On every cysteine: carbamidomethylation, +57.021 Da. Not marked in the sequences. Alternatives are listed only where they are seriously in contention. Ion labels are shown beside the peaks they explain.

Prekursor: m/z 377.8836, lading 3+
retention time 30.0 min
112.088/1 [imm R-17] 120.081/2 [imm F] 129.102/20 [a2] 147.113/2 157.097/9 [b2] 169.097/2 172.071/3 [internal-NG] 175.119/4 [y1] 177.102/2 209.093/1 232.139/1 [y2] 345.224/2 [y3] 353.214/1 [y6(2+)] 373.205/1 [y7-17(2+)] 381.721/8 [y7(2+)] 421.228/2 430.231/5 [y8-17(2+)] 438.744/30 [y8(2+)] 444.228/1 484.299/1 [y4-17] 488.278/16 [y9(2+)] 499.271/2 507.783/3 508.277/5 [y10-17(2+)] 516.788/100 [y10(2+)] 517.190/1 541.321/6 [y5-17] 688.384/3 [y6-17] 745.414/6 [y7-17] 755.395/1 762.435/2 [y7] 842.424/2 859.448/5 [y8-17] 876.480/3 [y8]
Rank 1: VGVNGFGRIGR
Certainty: 99%
Alternatives: none found
PTMs: none; Share of listed intensity explained: 92%; Residues whose order the peaks leave open: F6-R8

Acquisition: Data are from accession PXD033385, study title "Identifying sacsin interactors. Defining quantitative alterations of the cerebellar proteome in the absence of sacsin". Species in the dataset: Homo sapiens and Mus musculus. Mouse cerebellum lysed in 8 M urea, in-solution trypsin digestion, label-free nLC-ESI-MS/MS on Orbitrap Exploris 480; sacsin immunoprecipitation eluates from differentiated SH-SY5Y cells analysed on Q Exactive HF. Experimental condition: strain: C57BL/6; material: cerebellum; genotype: wild type; extract: whole tissue lysate (8 M urea); method: Orbitrap Exploris 480. The peptides come from proteins digested with trypsin. Fragmented using HCD.